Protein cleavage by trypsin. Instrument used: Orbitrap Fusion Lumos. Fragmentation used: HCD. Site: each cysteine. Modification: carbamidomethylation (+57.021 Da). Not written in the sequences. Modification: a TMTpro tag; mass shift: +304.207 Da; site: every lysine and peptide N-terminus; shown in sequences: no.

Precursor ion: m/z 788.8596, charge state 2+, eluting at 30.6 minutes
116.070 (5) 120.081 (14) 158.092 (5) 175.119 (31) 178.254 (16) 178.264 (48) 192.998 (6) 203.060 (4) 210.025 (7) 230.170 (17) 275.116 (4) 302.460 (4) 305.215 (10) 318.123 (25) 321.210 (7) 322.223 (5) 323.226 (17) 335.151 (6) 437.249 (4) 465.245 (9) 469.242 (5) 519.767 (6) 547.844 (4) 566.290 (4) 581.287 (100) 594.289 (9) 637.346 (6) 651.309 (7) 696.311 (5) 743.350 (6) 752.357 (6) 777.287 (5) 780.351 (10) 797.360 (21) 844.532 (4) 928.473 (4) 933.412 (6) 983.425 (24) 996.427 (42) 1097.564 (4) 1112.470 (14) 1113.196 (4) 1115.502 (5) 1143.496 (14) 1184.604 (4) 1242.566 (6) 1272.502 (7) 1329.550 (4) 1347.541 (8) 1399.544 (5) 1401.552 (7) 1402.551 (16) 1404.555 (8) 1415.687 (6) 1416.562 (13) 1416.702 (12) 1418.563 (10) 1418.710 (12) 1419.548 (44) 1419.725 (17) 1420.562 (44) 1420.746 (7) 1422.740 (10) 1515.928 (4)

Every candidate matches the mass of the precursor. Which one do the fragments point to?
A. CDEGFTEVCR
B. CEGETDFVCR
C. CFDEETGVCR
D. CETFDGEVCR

B. Ion types: b and y; matched: 6 for A, 14 for B, 6 for C and 8 for D.

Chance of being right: 99%
Annotated peaks: imm. F = 120.081, y1-NH3 = 158.092, y1 = 175.119, tag ion = 305.215, y2-NH3 = 318.123, y2 = 335.151, a1 = 437.249, b1 = 465.245, a2 = 566.290, y4 = 581.287, b2 = 594.289, b3 = 651.309, y5 = 696.311, a4 = 752.357, b4 = 780.351, y6 = 797.360, y8 = 983.425, b6 = 996.427, y9 = 1112.470, a7 = 1115.502, b7 = 1143.496, b8 = 1242.566